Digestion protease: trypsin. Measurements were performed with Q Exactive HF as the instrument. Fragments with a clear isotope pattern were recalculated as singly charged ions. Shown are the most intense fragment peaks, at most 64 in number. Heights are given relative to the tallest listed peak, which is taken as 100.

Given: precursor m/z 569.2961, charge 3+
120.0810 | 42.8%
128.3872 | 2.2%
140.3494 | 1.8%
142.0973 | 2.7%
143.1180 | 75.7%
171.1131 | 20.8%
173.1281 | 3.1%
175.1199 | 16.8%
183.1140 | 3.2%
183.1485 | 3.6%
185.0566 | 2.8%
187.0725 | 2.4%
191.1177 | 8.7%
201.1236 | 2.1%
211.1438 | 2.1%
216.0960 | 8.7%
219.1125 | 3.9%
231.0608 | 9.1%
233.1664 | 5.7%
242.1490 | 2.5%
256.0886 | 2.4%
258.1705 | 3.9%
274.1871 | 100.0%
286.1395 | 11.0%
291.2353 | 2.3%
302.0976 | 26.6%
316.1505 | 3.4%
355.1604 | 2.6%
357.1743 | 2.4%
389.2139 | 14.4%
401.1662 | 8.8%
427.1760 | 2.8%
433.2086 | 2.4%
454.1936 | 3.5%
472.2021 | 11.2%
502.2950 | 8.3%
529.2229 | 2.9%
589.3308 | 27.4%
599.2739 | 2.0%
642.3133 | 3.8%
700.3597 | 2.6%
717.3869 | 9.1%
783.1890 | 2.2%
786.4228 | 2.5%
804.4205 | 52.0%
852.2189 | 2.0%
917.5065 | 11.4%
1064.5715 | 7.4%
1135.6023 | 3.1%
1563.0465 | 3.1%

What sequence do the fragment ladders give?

Precursor (3+) at m/z 569.2961: neutral mass 1704.866 Da.

The y-ion series, read from the C-terminus, with a start of 19.018 (water plus a proton):
y1 175.1199: +156.1021 = R
y2 274.1871: +99.0672 = V
y3 389.2139: +115.0268 = D
y4 502.2950: +113.0811 = L/I
y5 589.3308: +87.0358 = S
y6 717.3869: +128.0561 = Q
y7 804.4205: +87.0336 = S
y8 917.5065: +113.0860 = L/I
y9 1064.5715: +147.0650 = F
y10 1135.6023: +71.0308 = A
Taking the last y ion from MH+ leaves 570.27 = residues left unassigned

b series from the N-terminal end, starting value H+ (1.007):
b2 171.1131: +170.1058 = a gap that may be A + V, or G + L/I (this step gives no order)
b3 286.1395: +115.0264 = D
b4 401.1662: +115.0267 = D
b5 472.2021: +71.0359 = A
b7 642.3133: +170.1112 = a gap that may be A + V, or G + L/I (this step gives no order)

b 472.2021 plus y 1135.6023 differs from the neutral mass plus two protons by 99.08 = V

From these steps alone: <gap 170.1058>DDAVAFLSQSLDVR. Each L may be isoleucine.

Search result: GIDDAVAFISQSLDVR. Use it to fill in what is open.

170.1058 = GI (calculated 170.106)
Calculated mass 1704.868 Da; observed 1704.866 Da.

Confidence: confident
Labelled peaks: y2 at 274.1871, a2 at 143.1180, y7 at 804.4205, immonium F at 120.0810, y5 at 589.3308, internal-DDA at 302.0976, b2 at 171.1131, y1 at 175.1199, y3 at 389.2139, y8 at 917.5065, b5 at 472.2021, b3 at 286.1395, y6 at 717.3869, internal-DD at 231.0608, b4 at 401.1662, internal-SQ at 216.0960, internal-AF-28 at 191.1177, y4 at 502.2950, y9 at 1064.5715, internal-AF at 219.1125, b7 at 642.3133, b5-18 at 454.1936, internal-SLD at 316.1505, internal-IS-18 at 183.1140, internal-IS-28 at 173.1281, y10 at 1135.6023, y6-17 at 700.3597, internal-AVA at 242.1490, internal-DAVA at 357.1743, internal-DA at 187.0725, internal-IS at 201.1236